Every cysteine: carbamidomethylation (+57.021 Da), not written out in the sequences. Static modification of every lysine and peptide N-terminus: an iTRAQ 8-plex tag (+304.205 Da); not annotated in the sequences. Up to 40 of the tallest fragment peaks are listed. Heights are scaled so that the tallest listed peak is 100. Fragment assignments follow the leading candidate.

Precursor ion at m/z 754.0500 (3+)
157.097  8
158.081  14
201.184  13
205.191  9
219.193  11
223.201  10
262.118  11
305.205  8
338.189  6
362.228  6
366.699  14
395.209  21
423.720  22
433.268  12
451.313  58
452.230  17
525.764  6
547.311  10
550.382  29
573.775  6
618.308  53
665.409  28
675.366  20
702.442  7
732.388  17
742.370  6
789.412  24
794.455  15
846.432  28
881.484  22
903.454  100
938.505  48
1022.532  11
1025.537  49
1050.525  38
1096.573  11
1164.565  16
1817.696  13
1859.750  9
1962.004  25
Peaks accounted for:
| m/z | ion |
|---|---|
| 262.118 | int(FN) |
| 362.228 | b1 |
| 433.268 | b2 |
| 451.313 | y1 |
| 547.311 | b4 |
| 550.382 | y2 |
| 665.409 | y3 |
| 675.366 | b6 |
| 732.388 | b7 |
| 789.412 | b8 |
| 794.455 | y4 |
| 846.432 | b9 |
| 881.484 | y5 |
| 903.454 | b10 |
| 938.505 | y6 |
| 1022.532 | a11 |
| 1025.537 | y7 |
| 1050.525 | b11 |
| 1096.573 | y8 |
| 1164.565 | b12 |
Call: GAGGAGGGGGFNASGSEDVK
ID confidence: 0.99
Share of listed intensity explained: 67%
Measured neutral mass: 2259.128 Da
Order not fixed by the main ion series: A5-G6

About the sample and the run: Taxon: Phaeodactylum tricornutum. Experimental condition: material: cells; fraction: fraction 4. The mass spectrometer used for acquisition was LTQ Orbitrap Velos.